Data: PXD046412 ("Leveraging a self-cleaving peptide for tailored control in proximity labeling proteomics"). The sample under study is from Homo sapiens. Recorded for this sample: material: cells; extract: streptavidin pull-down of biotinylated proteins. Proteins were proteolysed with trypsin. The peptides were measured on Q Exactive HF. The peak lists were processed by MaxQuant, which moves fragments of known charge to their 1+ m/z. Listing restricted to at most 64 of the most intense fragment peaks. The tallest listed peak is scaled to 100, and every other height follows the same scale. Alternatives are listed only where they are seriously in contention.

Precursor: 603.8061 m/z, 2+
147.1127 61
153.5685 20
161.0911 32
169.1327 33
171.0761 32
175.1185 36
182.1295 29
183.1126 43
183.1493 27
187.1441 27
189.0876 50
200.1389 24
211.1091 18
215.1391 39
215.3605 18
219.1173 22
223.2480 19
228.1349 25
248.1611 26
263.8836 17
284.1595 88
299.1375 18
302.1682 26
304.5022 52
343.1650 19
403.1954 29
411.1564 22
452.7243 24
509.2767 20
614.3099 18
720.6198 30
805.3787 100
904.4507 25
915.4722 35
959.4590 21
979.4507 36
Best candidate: (ac)-QLEVDKM(ox)GTK - 55%
Fragment annotation: y1 = 147.1127, y2 = 248.1611, b1 = 171.0761, b2 = 284.1595, b8 = 959.4590